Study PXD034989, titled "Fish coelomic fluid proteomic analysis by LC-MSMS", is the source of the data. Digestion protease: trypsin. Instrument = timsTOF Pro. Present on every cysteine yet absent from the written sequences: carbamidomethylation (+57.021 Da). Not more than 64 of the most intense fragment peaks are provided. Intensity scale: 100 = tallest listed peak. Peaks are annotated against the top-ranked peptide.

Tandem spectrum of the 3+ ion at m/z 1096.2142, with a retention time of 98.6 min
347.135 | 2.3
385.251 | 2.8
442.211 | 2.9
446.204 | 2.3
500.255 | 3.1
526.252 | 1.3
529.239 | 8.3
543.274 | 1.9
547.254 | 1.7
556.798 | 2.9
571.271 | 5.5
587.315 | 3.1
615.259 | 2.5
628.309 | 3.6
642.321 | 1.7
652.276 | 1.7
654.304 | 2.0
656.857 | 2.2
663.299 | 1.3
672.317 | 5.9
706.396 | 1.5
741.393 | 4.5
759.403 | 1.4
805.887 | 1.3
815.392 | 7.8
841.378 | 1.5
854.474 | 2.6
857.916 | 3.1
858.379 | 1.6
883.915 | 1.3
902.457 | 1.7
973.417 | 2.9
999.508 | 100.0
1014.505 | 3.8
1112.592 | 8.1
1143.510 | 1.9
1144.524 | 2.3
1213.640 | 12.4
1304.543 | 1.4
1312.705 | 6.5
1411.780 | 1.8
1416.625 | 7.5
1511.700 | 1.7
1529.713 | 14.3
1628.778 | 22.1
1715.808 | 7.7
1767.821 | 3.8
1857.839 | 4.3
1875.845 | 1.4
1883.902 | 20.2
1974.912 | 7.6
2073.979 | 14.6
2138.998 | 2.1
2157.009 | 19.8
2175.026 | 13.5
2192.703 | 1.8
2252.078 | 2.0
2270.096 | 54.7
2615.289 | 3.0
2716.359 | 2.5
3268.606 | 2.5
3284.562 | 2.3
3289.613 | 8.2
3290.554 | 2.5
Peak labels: 385.251 = y3 +PIR, 587.315 = y5 +SD, 902.457 = y8 +ESV, 999.508 = y9 +P, 500.255 = y9^2, 1112.592 = y10 +I, 556.798 = y10^2, 1213.640 = y11 +T, 1312.705 = y12 +V, 656.857 = y12^2, 1411.780 = y13 +V, 706.396 = y13^2, 2615.289 = y24, 2716.359 = y25 +T, 571.271 = b5, 672.317 = b6 +T, 858.379 = b8 +GE, 973.417 = b9 +D, 1143.510 = b11 +GL, 1416.625 = b13 +CI, 1529.713 = b14 +I, 1628.778 = b15 +V, 1715.808 = b16 +S, 1875.845 = b17 +C, 1974.912 = b18 +V, 2073.979 = b19 +V, 2175.026 = b20 +T, 654.304 = b6-H2O, 1511.700 = b14-H2O, 1857.839 = b17-H2O, 2157.009 = b20-H2O, 2270.096 = b21-H2O, 543.274 = a5, 347.135 = internal VSC, 446.204 = internal VSCV, 615.259 = internal PESVSD
Top hit: VEDNITGEDGLCIIVSCVVTIPESVSDPIR - very strong
Modified residues: only the fixed ones | Precursor mass error: +3.0 ppm | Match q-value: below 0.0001